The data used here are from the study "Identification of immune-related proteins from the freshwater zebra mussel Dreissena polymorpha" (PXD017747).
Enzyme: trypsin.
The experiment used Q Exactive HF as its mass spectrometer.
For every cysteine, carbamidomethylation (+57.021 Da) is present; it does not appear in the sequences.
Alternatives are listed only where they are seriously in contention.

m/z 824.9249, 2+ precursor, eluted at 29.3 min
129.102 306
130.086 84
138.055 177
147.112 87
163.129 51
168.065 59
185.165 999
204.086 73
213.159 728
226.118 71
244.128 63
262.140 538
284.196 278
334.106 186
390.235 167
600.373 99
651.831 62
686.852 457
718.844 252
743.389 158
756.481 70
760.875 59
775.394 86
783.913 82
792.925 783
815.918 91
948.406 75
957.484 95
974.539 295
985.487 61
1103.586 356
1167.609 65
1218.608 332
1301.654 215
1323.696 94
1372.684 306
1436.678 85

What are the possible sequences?
VLAM[Oxidation]DESMRPIKDK [99%]

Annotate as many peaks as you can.
129.102 [y1-H2O+] | 130.086 [y1-NH3+] | 147.112 [y1+] | 185.165 [a2+] | 213.159 [b2+] | 244.128 [y2-H2O+] | 262.140 [y2+] | 284.196 [b3+] | 334.106 [internal AM[Oxidation]D] | 390.235 [y3+] | 600.373 [y5+] | 686.852 [y12-CH4SO++] | 718.844 [y12++] | 743.389 [y13-CH4SO++] | 756.481 [y6+] | 775.394 [y13++] | 792.925 [parent-CH4SO++] | 815.918 [parent-H2O++] | 974.539 [y8+] | 1103.586 [y9+] | 1218.608 [y10+] | 1301.654 [y11-CH4SO+] | 1372.684 [y12-CH4SO+] | 1436.678 [y12+]

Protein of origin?
Uncharacterized protein (DPMN_187041, A0A9D4I8P9), residues 150 to 163; number of other genes with the same peptide: 2.

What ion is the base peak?
What appears at m/z 185.165 is a2+, namely the first 2 residues (VL), charge 1+, minus CO.

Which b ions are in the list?
b2 and b3.